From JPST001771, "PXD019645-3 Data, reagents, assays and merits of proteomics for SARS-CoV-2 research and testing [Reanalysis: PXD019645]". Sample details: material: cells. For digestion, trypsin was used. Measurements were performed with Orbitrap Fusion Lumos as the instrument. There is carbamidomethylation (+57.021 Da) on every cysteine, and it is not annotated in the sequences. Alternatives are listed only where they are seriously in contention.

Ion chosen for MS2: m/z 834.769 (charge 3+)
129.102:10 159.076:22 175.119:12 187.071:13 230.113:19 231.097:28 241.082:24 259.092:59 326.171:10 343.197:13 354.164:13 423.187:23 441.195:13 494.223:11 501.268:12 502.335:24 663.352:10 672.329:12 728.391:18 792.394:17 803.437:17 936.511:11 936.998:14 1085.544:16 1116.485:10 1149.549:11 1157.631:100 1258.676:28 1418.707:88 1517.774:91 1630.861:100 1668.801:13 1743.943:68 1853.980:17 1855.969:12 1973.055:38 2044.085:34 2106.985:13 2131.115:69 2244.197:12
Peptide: EEISATQIIVCTPEKWDIITR (confidence 99%)
Mods: only the fixed ones | Molecular formula: C110H180N28O36S | Calculated monoisotopic mass: 2501.2836 Da | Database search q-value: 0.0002
Ions assigned: 159.076 [int. SA], 175.119 [y1], 230.113 [int. TQ], 231.097 [a2], 241.082 [b2-H2O], 259.092 [b2], 343.197 [int. TQI], 354.164 [b3-H2O], 441.195 [b4-H2O], 502.335 [y4], 803.437 [y6], 936.511 [y15²⁺], 1157.631 [y9], 1258.676 [y10], 1418.707 [y11], 1517.774 [y12], 1630.861 [y13], 1743.943 [y14], 1853.980 [y15-H2O], 1973.055 [y16], 2044.085 [y17], 2131.115 [y18], 2244.197 [y19]